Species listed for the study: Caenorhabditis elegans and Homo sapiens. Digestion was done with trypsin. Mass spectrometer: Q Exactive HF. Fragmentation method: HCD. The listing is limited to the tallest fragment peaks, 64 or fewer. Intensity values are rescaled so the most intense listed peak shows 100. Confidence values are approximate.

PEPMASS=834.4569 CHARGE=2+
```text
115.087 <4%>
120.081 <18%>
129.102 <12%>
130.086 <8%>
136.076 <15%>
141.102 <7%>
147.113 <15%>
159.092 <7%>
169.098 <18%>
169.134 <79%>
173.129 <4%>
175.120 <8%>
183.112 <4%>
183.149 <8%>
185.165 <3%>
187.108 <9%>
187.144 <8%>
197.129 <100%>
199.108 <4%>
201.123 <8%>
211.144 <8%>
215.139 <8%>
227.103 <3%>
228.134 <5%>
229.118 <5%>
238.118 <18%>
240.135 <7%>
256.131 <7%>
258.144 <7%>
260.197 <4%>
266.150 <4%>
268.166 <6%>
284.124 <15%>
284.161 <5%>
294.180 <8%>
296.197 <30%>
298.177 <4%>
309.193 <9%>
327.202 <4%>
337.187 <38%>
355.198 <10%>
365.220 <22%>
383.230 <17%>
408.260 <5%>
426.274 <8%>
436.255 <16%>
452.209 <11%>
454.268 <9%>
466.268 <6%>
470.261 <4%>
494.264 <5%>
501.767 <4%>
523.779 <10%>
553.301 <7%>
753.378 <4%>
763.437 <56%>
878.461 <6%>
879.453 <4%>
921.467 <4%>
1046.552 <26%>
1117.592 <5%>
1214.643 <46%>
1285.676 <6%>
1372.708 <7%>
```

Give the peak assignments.
b2 = 197.129, a2 = 169.134, y7 = 763.437, y12 = 1214.643, internal APAP = 337.187, b3 = 296.197, y10 = 1046.552, y3 = 365.220, imm. F = 120.081, internal SAP-H2O = 238.118, internal AP = 169.098, b4 = 383.230, b5-H2O = 436.255, internal PAD = 284.124, y1 = 147.113, y1-H2O = 129.102, internal VSAP = 355.198, y10(2+) = 523.779, b5 = 454.268, internal VS = 187.108, internal PL-CO = 183.149, internal PL = 211.144, internal LS = 201.123, y2 = 294.180, a5 = 426.274, y1-NH3 = 130.086, y14 = 1372.708, internal AP-CO = 141.102, y5 = 553.301, internal APA = 240.135, internal VSA = 258.144, internal SAP = 256.131, y8 = 878.461, y4 = 466.268, y13 = 1285.676, internal PADPL = 494.264, y11 = 1117.592, internal PLSTA = 470.261, internal LS-CO = 173.129, internal PLS = 298.177, internal LS-H2O = 183.112, internal PAP = 266.150

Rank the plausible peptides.
* PVVSAPAPADPLSTAFK, probability 0.99